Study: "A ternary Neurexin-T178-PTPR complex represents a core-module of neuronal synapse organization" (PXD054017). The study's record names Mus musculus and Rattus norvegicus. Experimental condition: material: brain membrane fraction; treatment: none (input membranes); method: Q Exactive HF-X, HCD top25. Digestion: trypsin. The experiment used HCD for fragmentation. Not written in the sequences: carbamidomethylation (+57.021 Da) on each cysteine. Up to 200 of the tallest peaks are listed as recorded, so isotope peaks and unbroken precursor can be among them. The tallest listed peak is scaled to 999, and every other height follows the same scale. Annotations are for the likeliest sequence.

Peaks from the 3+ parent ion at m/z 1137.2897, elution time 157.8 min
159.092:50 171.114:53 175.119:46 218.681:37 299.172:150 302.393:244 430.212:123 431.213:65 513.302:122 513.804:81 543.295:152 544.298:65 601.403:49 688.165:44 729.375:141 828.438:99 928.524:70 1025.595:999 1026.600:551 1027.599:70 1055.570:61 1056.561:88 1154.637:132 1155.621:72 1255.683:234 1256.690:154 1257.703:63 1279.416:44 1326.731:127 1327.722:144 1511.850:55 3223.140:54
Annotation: 175.12 y1 +R, 601.40 y5, 1025.60 y9, 513.30 y9++, 1154.64 y10 +E, 1255.68 y11 +T, 1326.73 y12 +A, 171.11 b2 +AV, 299.17 b3 +Q, 430.21 b4 +M, 543.30 b5 +L, 729.38 b6 +W, 828.44 b7 +V, 1055.57 b9 +NL, 431.21 internal MLW, 159.09 imm W, 513.80 y9++ isotope, 544.30 b5 isotope, 1026.60 y9 isotope, 1027.60 y9 2nd isotope, 1256.69 y11 isotope, 1257.70 y11 2nd isotope, 1327.72 y12 isotope
First choice: AVQMLWVNLIMDTLASLALATEPPTESLLLR - 90%
Elemental formula: C154H257N37O45S2; Share of listed intensity explained: 84%; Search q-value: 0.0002; Residues the ladder does not order: A1-V2, N8-L9, I10-L19, P23-E26, S27-L30